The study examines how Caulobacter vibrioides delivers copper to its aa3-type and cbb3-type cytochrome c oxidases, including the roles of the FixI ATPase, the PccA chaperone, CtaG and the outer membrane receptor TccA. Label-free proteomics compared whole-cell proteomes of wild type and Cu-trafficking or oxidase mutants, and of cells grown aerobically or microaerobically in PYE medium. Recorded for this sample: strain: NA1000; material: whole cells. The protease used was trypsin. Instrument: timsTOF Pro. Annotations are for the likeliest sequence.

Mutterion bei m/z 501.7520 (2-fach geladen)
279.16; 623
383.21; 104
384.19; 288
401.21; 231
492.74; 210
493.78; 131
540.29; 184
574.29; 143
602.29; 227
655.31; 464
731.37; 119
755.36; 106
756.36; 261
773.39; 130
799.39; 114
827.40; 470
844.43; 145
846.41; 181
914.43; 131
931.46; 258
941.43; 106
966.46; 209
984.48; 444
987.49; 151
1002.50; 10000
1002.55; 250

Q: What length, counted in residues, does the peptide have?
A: The peptide is 9 residues long.

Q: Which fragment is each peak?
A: 401.21 y3 +PER | 279.16 y4++ +R | 773.39 y6 +TD | 844.43 y7 +A | 931.46 y8 +S | 602.29 b6 | 383.21 y3-H2O | 384.19 y3-NH3 | 540.29 y4-NH3 | 655.31 y5-NH3 | 756.36 y6-NH3 | 827.40 y7-NH3 | 914.43 y8-NH3 | 574.29 a6 | 492.74 prec-H2O++ | 1002.50 prec

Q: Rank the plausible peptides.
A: ASATDRPER [secure]

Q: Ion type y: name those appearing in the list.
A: y3, y4, y6, y7 and y8.

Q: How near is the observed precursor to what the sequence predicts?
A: m/z calculated: 501.7518. Resulting error: +0.4 ppm.